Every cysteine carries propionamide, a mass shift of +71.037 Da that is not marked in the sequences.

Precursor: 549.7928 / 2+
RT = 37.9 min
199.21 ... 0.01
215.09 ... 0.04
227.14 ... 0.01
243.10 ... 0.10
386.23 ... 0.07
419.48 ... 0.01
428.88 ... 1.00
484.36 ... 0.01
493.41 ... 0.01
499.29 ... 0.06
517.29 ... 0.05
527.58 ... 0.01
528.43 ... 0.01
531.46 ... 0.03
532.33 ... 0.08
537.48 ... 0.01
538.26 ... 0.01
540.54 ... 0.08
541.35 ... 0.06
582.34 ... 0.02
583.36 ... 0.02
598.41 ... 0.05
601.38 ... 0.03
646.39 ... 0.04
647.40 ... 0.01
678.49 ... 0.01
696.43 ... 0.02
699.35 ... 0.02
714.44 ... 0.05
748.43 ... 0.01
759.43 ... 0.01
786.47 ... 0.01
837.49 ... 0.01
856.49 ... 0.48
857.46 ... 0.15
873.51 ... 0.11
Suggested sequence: IEPIEGDGIR
Confidence in the match: 99%
Mass error: -0.6 ppm
Intensity explained: 74%
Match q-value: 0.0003
Protein's organism: Clostridioides difficile
Fragment ions:
* 517.29 = y5
* 646.39 = y6 +E
* 856.49 = y8 +PI
* 428.88 = y8++
* 243.10 = b2 +IE
* 582.34 = b5 +PIE
* 499.29 = y5-H2O
* 215.09 = a2
* 540.54 = p-H2O++
* 647.40 = y6 13C
* 857.46 = y8 13C

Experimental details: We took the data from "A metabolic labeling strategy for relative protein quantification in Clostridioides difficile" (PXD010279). The biological material was derived from Clostridioides difficile 630. Proteolysis was carried out with trypsin. The instrument in this experiment was LTQ Orbitrap Velos; ions were fragmented by CID. Fragment masses are of low resolution, good to about 0.5 m/z.